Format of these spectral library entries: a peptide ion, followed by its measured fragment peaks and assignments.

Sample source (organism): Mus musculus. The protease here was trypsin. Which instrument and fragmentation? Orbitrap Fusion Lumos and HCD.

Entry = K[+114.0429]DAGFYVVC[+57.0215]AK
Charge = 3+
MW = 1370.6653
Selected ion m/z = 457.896
# mass/charge,Rel. Int.,assignment
796.361,30,b(6)
779.356,10,
739.379,29,y(6)
674.365,41,
633.298,47,b(5)
615.286,12,b(5)-H2O
577.306,34,
576.313,64,y(5)
513.280,10,
505.214,8,
486.307,29,
486.226,24,b(4)
477.248,100,y(4)
429.206,7,b(3)
426.712,20,
378.181,58,y(3)
359.174,12,internal VVC[+57.0215]
340.142,14,
337.684,28,
322.129,10,
301.151,10,
296.150,11,
260.107,11,internal VC[+57.0215]
235.144,11,
218.149,18,y(2)
214.155,11,
197.128,10,
175.118,12,
159.091,11,
147.112,15,y(1)
136.075,89,immonium Y
130.086,10,y(1)-NH3
129.102,28,y(1)-H2O
120.081,41,immonium F
Chance of being right: 99%

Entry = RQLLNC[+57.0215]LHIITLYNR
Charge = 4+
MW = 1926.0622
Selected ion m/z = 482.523
# mass/charge,Rel. Int.,assignment
1035.549,4,b(8)
1029.578,10,y(8)
898.496,19,b(7)
892.524,20,y(7)
881.466,3,b(7)-NH3
870.498,4,a(7)
785.409,5,b(6)
779.442,27,y(6)
751.393,2,
708.878,22,y(11) 2+
700.366,7,y(11)-NH3 2+
691.852,3,
681.887,9,b(11) 2+
672.880,47,b(11)-H2O 2+
666.358,28,y(5)
664.370,10,
659.878,4,
651.857,8,y(10) 2+
638.312,6,
631.362,17,b(10) 2+
625.377,7,b(5)
622.852,5,b(10)-NH3 2+
617.367,3,
574.906,2,
574.822,39,b(9) 2+
574.735,3,
571.840,3,y(9) 2+
565.311,29,y(4)
560.823,8,
525.225,8,internal NC[+57.0215]LH
524.266,2,internal C[+57.0215]LHI
518.282,80,b(8) 2+
515.295,9,y(8) 2+
511.337,17,b(4)
509.766,15,b(8)-NH3 2+
508.199,2,
504.284,21,
497.231,2,
495.769,6,
452.299,5,
452.224,100,y(3)
435.200,7,y(3)-NH3
418.174,3,
417.188,3,
411.180,5,internal C[+57.0215]LH
398.252,64,b(3)
398.189,3,
393.208,3,b(6) 2+
388.165,4,internal LNC[+57.0215]
370.256,25,a(3)
364.236,4,internal LHI
289.161,25,y(2)
285.167,27,b(2)
285.136,2,
275.081,7,internal NC[+57.0215]
272.136,10,y(2)-NH3
257.172,3,a(2)
255.109,3,
251.150,8,internal LH
226.616,5,y(3) 2+
223.155,4,internal LH-CO
187.144,3,
175.119,11,y(1)
157.108,2,y(1)-H2O
Chance of being right: 99%